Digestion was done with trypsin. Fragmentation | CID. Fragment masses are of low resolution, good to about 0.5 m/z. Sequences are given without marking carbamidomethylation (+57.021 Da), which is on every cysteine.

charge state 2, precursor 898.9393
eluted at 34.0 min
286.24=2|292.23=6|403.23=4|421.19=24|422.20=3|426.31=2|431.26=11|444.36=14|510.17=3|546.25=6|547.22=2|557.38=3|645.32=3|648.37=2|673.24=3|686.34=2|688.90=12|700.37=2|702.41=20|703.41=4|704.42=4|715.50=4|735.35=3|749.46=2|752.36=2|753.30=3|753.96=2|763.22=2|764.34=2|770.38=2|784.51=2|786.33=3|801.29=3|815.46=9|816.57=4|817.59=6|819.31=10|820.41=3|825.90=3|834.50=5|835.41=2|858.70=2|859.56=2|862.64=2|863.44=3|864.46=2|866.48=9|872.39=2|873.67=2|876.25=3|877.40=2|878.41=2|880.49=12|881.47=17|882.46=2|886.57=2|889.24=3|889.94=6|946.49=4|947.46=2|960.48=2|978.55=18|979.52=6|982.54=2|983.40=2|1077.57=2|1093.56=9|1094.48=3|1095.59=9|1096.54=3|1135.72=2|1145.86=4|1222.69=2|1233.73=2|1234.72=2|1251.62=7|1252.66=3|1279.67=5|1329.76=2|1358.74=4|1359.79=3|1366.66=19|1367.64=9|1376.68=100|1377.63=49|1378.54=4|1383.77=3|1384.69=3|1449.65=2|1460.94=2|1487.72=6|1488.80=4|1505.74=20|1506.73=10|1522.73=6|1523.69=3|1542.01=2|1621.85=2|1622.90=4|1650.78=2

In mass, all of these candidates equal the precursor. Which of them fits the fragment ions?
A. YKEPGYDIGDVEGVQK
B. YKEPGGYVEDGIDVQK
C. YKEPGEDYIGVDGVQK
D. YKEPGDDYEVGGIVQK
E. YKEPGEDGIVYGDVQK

Option C: YKEPGEDYIGVDGVQK.

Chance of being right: 99%
What each peak is:
m/z 1376.68: y13
m/z 1377.63: y13 iso1
m/z 421.19: b3
m/z 702.41: y7
m/z 1505.74: y14
m/z 1366.66: b12
m/z 978.55: y9
m/z 688.90: y13^2
m/z 431.26: y4
m/z 819.31: b7
m/z 1506.73: y14 iso1
m/z 1093.56: y10
m/z 1095.59: b9
m/z 1367.64: b12 iso1
m/z 815.46: y8
m/z 1251.62: b11
m/z 292.23: b2
m/z 889.94: parent-H2O^2
m/z 979.52: y9 iso1
m/z 546.25: y5
m/z 1522.73: b14
m/z 1487.72: y14-H2O
m/z 1279.67: y12
m/z 1358.74: y13-H2O
m/z 703.41: y7 iso1
m/z 816.57: y8 iso1
m/z 403.23: b3-H2O
m/z 1359.79: y13-H2O iso1
m/z 1094.48: y10 iso1
m/z 1523.69: b14 iso1
m/z 422.20: b3 iso1
m/z 1096.54: b9 iso1
m/z 1252.66: b11 iso1
m/z 820.41: b7 iso1
m/z 557.38: b5-H2O
m/z 645.32: y6
m/z 801.29: b7-H2O
m/z 1077.57: b9-H2O
m/z 982.54: b8
m/z 1650.78: b15
m/z 983.40: b8 iso1
m/z 686.34: b6-H2O